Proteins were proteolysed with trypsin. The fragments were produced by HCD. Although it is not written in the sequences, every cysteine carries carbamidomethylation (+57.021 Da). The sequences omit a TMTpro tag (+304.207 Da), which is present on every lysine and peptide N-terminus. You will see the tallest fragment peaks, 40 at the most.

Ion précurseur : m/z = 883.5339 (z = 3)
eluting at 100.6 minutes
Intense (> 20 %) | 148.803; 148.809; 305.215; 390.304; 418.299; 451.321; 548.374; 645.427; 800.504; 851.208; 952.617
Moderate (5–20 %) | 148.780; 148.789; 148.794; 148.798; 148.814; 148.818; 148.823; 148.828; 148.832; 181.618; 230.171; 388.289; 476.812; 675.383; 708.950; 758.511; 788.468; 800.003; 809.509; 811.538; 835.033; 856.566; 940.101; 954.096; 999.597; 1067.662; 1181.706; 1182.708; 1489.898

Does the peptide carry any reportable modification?
Affirmative: phosphorylation on S9.

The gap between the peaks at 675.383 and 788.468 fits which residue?
The residue matching the gap of 113.085 is leucine or isoleucine (L/I), residue mass 113.084.

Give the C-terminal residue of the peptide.
It is lysine (K).

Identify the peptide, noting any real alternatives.
LPCLPVKLS(ph)PPLPPK
Match probability: 0.99

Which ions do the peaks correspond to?
m/z 451.321: y1 +K
m/z 548.374: y2 +P
m/z 645.427: y3 +P
m/z 758.511: y4 +L
m/z 952.617: y6 +PP
m/z 476.812: y6^2
m/z 418.299: b1 +L
m/z 675.383: b3 +PC
m/z 788.468: b4 +L
m/z 708.950: b7^2 +PVK
m/z 800.003: b9-H3PO4^2
m/z 390.304: a1
m/z 999.597: internal PCLPVK
m/z 305.215: intact tag
m/z 800.504: b9-H3PO4^2 M+1

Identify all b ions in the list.
b1, b3, b4 and b7.

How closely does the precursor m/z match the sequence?
The error is +2.9 ppm, given a calculated m/z of 883.5313.

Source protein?
Phosphatase and actin regulator 1 (Phactr1, Q2M3X8), residues 229 to 243.